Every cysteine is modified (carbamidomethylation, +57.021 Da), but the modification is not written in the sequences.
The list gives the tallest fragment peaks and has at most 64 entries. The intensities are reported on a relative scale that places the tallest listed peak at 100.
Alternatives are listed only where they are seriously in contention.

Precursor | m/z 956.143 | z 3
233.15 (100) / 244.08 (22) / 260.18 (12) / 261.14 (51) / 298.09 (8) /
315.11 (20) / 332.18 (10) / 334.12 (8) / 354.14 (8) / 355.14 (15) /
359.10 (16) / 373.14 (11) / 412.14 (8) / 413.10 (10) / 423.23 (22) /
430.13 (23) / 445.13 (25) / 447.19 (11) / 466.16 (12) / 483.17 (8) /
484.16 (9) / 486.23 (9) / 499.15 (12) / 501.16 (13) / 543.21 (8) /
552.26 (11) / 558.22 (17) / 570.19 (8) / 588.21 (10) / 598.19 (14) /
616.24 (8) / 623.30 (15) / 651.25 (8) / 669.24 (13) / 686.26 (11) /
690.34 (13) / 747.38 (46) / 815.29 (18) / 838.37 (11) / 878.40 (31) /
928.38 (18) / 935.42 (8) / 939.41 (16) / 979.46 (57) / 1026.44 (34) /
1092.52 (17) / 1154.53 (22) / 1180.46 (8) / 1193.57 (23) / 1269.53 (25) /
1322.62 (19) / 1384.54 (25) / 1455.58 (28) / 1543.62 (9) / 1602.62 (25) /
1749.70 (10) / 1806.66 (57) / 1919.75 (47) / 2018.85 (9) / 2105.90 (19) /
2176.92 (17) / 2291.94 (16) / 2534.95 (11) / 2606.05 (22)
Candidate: FIADQDASVIGFFADDKSTSQAEYLK (firm)
Modified residues: none
Matched intensity: 57%
Bonds covered: 22 of 25
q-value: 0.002
Protein: Protein disulfide-isomerase (PDIA3, A0A671XUZ4)
Protein positions: 141-166
Species: Sparus aurata
Order taken from the database: F1-I2, S20-Q21, L25-K26
Peak labels: 260.18 y2, 423.23 y3, 552.26 y4, 623.30 y5, 838.37 y7, 939.41 y8, 1026.44 y9, 1154.53 y10, 1269.53 y11, 1384.54 y12, 1455.58 y13, 1602.62 y14, 1749.70 y15, 1806.66 y16, 1919.75 y17, 2018.85 y18, 2105.90 y19, 2176.92 y20, 2291.94 y21, 2534.95 y23, 2606.05 y24, 261.14 b2, 332.18 b3, 447.19 b4, 690.34 b6, 315.11 b3-NH3, 430.13 b4-NH3, 558.22 b5-NH3, 233.15 a2

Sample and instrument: The sample is from Sparus aurata. Sample details: material: liver (pool of three fish); time: t0 (start, 18 °C); medium: experimental feed formulation; setting: recirculating aquaculture system tanks; extract: urea/thiourea/CHAPS protein extract, filter-aided tryptic digest. The enzyme used for digestion was trypsin. Recorded on Q-Tof Ultima. Expect fragment mass errors of up to 0.5 m/z.